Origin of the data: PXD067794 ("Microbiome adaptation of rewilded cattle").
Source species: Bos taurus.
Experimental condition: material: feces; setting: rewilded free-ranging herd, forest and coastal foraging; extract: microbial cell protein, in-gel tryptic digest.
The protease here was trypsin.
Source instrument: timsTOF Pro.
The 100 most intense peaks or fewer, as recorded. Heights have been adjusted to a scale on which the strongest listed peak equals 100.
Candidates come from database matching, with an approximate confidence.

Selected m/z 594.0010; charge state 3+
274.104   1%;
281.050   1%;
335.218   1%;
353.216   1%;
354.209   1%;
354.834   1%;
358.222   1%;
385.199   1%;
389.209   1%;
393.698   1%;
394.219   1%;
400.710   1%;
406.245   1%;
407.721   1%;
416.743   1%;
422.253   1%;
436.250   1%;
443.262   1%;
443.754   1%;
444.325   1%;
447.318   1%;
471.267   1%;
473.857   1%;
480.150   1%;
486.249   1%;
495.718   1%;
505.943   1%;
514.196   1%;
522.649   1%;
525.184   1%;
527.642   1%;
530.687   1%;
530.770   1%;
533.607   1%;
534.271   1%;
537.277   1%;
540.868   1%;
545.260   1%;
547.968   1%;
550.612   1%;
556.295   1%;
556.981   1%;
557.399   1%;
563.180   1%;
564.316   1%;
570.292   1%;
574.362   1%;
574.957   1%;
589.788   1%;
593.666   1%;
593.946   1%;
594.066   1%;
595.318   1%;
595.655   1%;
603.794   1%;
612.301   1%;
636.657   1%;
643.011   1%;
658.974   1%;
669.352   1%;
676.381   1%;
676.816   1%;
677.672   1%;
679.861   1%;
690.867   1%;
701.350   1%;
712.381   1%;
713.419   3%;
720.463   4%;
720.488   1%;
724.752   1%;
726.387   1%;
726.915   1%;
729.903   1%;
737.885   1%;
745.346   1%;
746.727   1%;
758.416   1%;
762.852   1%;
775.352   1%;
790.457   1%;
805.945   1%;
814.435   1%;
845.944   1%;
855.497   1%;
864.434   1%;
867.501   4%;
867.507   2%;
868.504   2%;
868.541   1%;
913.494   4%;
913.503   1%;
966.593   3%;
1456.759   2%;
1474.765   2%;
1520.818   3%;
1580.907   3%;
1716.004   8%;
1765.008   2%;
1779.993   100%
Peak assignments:
557.399,y5
720.463,y6
867.501,y7
790.457,y13^2
701.350,b6
814.435,b7
407.721,b7^2
913.494,b8
530.770,b9^2
612.301,b10^2
1520.818,b13
603.794,b10-NH3^2
1779.993,parent
868.504,y7 isotope
Candidate: AEKKEDIVM(ox)YLLALK
ID confidence: highly likely
PTMs: oxidation on M9 | Mass error: -2.3 ppm | Explained intensity: 62% | Bond coverage: 7 of 14 | Precursor neutral mass: 1778.981 Da